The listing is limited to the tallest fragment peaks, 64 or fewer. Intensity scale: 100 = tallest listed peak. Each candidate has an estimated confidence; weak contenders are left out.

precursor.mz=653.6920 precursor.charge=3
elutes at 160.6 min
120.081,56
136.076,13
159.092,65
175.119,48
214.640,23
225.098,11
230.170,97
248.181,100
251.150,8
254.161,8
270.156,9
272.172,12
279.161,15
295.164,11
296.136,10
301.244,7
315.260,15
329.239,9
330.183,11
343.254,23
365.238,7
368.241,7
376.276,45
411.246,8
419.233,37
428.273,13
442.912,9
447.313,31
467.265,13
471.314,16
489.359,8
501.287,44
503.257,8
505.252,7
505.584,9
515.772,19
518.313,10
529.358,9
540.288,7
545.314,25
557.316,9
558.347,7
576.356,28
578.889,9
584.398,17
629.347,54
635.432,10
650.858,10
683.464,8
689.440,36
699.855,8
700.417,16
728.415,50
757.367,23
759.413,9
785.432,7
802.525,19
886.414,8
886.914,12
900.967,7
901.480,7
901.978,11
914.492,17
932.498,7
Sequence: (tmt)-VGDQVWLFIDEPRR
Est. probability: 0.99
Modifications: a TMT 6/10/11-plex tag on the N-terminus
Calculated mass: 1958.0577 Da
Precursor mass error: -1.8 ppm
Explained intensity: 44%
Cleavages seen: 10 of 13
Protein: Alanine--tRNA ligase, cytoplasmic (AARS1, P49588)
Order not shown by the fragments: G2-D3, I9-D10, P12-R13
Marked peaks:
120.081,56 <Imm-F>
136.076,13 <unassigned>
159.092,65 <Imm-W>
175.119,48 <y1>
214.640,23 <y3(2+)>
225.098,11 <unassigned>
230.170,97 <whole tag>
248.181,100 <unassigned>
251.150,8 <unassigned>
254.161,8 <unassigned>
270.156,9 <y4-H2O(2+)>
272.172,12 <unassigned>
279.161,15 <y4(2+)>
295.164,11 <unassigned>
296.136,10 <unassigned>
301.244,7 <a1>
315.260,15 <unassigned>
329.239,9 <b1>
330.183,11 <unassigned>
343.254,23 <unassigned>
365.238,7 <unassigned>
368.241,7 <unassigned>
376.276,45 <unassigned>
411.246,8 <y3-NH3>
419.233,37 <unassigned>
428.273,13 <y3>
442.912,9 <unassigned>
447.313,31 <unassigned>
467.265,13 <unassigned>
471.314,16 <unassigned>
489.359,8 <unassigned>
501.287,44 <b3>
503.257,8 <unassigned>
505.252,7 <unassigned>
505.584,9 <unassigned>
515.772,19 <unassigned>
518.313,10 <unassigned>
529.358,9 <unassigned>
540.288,7 <y4-NH3>
545.314,25 <unassigned>
557.316,9 <y4>
558.347,7 <unassigned>
576.356,28 <unassigned>
578.889,9 <unassigned>
584.398,17 <unassigned>
629.347,54 <b4>
635.432,10 <unassigned>
650.858,10 <unassigned>
683.464,8 <unassigned>
689.440,36 <unassigned>
699.855,8 <unassigned>
700.417,16 <a5>
728.415,50 <b5>
757.367,23 <unassigned>
759.413,9 <unassigned>
785.432,7 <y6>
802.525,19 <unassigned>
886.414,8 <unassigned>
886.914,12 <unassigned>
900.967,7 <unassigned>
901.480,7 <unassigned>
901.978,11 <unassigned>
914.492,17 <b6>
932.498,7 <y7>

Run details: The sample derives from Homo sapiens. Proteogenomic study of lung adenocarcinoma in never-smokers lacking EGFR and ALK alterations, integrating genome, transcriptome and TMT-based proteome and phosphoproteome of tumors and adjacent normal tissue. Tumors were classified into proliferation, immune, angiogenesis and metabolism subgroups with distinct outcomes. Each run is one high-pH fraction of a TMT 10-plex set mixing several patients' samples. Enzymatic digestion was performed using trypsin. Spectra from Q Exactive, fragmentation method HCD.